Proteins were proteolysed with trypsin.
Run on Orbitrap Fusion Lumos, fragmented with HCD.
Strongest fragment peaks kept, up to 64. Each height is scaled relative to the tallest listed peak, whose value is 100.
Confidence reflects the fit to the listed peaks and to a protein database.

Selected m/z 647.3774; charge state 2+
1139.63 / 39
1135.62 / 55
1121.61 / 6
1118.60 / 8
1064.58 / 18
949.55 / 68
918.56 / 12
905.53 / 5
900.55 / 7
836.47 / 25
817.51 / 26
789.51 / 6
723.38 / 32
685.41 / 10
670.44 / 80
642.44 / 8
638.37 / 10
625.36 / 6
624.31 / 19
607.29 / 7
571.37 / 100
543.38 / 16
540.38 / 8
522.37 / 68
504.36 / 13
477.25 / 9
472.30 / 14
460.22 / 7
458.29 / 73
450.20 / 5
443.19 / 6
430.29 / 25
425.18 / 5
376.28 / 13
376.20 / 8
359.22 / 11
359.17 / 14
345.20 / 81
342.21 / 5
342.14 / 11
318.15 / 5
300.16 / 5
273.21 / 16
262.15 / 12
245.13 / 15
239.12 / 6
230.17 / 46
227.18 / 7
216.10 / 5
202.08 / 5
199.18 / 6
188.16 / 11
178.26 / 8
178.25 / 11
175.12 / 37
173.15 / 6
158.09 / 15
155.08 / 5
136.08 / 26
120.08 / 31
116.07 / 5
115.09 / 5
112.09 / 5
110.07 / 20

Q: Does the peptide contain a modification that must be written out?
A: Yes. On the peptide: a TMT 6/10/11-plex tag on the N-terminus.

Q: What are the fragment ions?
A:
y1 +R: 175.12
y2 +S: 262.15
y3 +N: 376.20
y4 +T: 477.25
y5 +F: 624.31
y6 +V: 723.38
y7 +I: 836.47
y8 +L: 949.55
b1 +(+229.16)-D: 345.20
b2 +L: 458.29
b3 +I: 571.37
b4 +V: 670.44
b5 +F: 817.51
b6 +T: 918.56
y1-NH3: 158.09
y2-NH3: 245.13
y3-NH3: 359.17
y4-NH3: 460.22
y5-NH3: 607.29
b6-H2O: 900.55
a2: 430.29
a3: 543.38
a4: 642.44
a5: 789.51
precursor-H2O++: 638.37
int LI-CO: 199.18
int NS: 202.08
int TN: 216.10
int LI: 227.18
int FTNS: 450.20
Imm-R-NH3: 112.09
Imm-F: 120.08
tag ion: 230.17

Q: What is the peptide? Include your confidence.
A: (+229.16)-DLIVFTNSR
Confidence: 99%